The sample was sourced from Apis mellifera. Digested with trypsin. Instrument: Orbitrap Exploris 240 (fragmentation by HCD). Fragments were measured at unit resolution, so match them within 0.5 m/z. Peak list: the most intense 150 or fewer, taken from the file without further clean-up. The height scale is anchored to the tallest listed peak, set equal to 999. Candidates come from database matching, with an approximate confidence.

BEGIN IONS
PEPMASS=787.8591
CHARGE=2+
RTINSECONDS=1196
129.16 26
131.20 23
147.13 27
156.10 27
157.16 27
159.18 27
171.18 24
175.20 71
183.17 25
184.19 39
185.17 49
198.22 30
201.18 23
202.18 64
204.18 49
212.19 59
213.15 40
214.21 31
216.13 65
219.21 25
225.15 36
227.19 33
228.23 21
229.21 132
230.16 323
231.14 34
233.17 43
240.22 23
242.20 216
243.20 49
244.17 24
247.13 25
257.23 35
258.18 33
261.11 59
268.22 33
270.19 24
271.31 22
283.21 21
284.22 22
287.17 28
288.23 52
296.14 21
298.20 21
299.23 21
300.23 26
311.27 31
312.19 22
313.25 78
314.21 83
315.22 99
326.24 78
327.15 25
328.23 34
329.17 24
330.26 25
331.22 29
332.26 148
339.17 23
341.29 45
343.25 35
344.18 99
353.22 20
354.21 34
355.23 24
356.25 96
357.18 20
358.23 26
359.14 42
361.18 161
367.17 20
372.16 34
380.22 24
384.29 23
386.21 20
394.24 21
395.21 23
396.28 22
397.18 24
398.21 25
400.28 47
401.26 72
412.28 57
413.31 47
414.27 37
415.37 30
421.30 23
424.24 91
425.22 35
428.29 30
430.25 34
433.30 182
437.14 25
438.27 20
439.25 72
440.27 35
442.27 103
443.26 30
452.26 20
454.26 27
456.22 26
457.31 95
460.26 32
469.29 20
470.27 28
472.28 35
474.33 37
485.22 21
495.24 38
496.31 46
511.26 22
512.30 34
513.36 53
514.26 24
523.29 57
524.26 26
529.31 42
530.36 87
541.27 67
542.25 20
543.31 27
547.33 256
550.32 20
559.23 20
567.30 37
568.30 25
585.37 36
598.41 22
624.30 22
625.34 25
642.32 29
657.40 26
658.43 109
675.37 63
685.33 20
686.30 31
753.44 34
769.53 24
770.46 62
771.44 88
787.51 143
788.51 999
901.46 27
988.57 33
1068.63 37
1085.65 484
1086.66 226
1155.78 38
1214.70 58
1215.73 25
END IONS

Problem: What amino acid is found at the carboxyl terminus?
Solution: R, that is, arginine.

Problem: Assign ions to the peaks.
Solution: 175.20 is y1+ +R; 288.23 is y2+ +L; 401.26 is y3+ +I; 530.36 is y4+ +E; 658.43 is y5+ +Q; 901.46 is y7+ +NE; 988.57 is y8+ +S; 1085.65 is y9+ +P; 1214.70 is y10+ +E; 230.16 is b2+ +ND; 361.18 is b3+ +M; 157.16 is y1-H2O+; 384.29 is y3-NH3+; 513.36 is y4-NH3+; 769.53 is y6-H2O+; 1068.63 is y9-NH3+; 212.19 is b2-H2O+; 343.25 is b3-H2O+; 344.18 is b3-NH3+; 472.28 is b4-H2O+; 202.18 is a2+; 559.23 is a5+; 514.26 is y4-NH3+ M+1; 1086.66 is y9+ M+1; 1215.73 is y10+ M+1

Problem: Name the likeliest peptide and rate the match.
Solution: {"NDMEPSNEQEILR": 0.99}

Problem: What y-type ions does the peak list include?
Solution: y1, y2, y3, y4, y5, y7, y8, y9 and y10.

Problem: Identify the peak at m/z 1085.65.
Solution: m/z 1085.65 is assigned as y9+, that is, the last 9 residues (PSNEQEILR), charge 1+.

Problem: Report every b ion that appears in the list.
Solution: b2 and b3.

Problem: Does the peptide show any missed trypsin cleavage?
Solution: Zero.